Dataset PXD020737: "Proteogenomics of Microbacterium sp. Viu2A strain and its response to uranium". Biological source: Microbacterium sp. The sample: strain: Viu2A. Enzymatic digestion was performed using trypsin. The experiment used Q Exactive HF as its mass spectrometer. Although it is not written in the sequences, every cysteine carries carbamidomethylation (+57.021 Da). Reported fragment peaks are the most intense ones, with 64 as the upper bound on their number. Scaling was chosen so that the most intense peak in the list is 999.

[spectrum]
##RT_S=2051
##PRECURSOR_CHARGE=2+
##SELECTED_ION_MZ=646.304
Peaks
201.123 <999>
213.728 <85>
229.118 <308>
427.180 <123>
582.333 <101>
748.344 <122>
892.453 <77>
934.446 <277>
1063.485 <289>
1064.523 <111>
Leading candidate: DIESVEQGDTAK
Probability correct: 90%
Cleavages seen: 3 of 11; Measured neutral mass: 1290.593 Da
Fragment matches:
m/z 201.123: a2
m/z 229.118: b2
m/z 1063.485: y10
m/z 934.446: y9
m/z 427.180: b4-18
m/z 748.344: y7